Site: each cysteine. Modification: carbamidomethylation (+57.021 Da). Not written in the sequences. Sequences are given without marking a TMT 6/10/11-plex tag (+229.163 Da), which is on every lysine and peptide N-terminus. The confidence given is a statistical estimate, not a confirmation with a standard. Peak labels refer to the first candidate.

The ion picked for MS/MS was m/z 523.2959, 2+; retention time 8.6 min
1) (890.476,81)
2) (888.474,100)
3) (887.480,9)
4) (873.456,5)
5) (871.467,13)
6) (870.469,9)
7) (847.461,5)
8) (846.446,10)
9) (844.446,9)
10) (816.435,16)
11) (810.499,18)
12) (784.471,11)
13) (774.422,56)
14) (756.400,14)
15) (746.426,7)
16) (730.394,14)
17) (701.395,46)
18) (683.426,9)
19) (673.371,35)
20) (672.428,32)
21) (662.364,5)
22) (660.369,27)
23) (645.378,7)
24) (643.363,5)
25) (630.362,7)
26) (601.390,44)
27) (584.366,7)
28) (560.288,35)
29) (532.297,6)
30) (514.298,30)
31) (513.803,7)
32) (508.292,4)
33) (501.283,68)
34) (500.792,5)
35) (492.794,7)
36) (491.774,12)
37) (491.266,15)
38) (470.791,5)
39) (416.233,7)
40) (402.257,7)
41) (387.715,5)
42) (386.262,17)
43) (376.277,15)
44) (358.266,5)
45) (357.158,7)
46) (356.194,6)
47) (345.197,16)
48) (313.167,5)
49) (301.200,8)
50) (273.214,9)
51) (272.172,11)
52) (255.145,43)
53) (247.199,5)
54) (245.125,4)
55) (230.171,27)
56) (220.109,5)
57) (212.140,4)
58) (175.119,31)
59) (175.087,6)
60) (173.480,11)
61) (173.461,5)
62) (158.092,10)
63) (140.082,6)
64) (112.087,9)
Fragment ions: {"175.119": "y1", "272.172": "y2", "630.362": "y6", "701.395": "y7", "345.197": "b1", "416.233": "b2", "560.288": "b4", "673.371": "b5", "774.422": "b6", "871.467": "b7", "158.092": "y1-NH3", "255.145": "y2-NH3", "356.194": "y3-NH3", "756.400": "b6-H2O", "532.297": "a4", "645.378": "a5", "746.426": "a6", "112.087": "immonium R-NH3", "230.171": "intact tag"}
Suggested sequence: DAGSITPR
Posterior probability: 99%
Monoisotopic mass: 1044.5767 Da | Matched intensity: 36% | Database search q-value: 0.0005 | Organism: Chlamydomonas reinhardtii

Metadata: This one is from Chlamydomonas reinhardtii. Sample conditions: material: extracellular vesicles from culture medium. Protease: trypsin. These are HCD spectra acquired on Orbitrap Fusion.